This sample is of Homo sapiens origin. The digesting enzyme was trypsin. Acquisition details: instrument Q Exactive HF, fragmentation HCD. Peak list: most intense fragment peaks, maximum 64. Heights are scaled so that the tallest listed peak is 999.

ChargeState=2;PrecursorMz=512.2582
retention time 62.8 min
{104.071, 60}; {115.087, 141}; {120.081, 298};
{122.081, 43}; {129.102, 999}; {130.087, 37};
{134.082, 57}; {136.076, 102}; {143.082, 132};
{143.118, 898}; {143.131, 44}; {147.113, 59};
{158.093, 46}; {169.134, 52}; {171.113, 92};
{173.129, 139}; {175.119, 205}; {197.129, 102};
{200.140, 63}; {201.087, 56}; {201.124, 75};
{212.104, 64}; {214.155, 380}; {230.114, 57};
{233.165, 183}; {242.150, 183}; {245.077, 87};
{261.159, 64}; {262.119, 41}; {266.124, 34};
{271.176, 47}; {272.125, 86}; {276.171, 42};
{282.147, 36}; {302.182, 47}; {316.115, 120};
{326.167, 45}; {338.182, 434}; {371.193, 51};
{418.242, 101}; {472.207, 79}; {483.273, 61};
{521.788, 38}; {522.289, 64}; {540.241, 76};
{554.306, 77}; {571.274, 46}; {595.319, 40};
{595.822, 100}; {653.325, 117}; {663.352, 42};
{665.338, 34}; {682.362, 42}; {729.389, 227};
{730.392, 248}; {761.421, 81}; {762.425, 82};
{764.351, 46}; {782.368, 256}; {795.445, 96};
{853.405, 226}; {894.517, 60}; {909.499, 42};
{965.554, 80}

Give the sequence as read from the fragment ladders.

A neutral mass of 1022.502 Da follows from the precursor at m/z 512.2582 with charge 2+.

We read the y series from the C-terminus, starting from water plus a proton (19.018):
y1 175.119: +156.101 = R
y2 338.182: +163.063 = Y
y4 540.241: +202.059 = a gap, perhaps A + M, or D + S
y5 653.325: +113.084 = L/I
y6 782.368: +129.043 = E
y7 853.405: +71.037 = A
Mass difference, last y ion to MH+: 170.10 = L/I with the terminal +57.02

We read the b series from the N-terminus, starting from a proton (1.007):
b1 171.113: +170.106 = L/I with the terminal +57.02
b2 242.150: +71.037 = A
b3 371.193: +129.043 = E

Together the steps give [Carbamidomethyl]-LAEL[202.059]YR, with each open stretch written as its mass. L is written for L/I.

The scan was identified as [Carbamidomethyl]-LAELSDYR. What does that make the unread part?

202.059 = SD (calculated 202.059)
The peptide's calculated mass is 1022.503 Da.

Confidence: 85%
Ions assigned: 143.118 a1, 338.182 y2, 214.155 a2, 782.368 y6, 853.405 y7, 175.119 y1, 242.150 b2, 653.325 y5, 136.076 Y immonium, 171.113 b1, 540.241 y4, 371.193 b3, 158.093 y1-17, 764.351 y6-18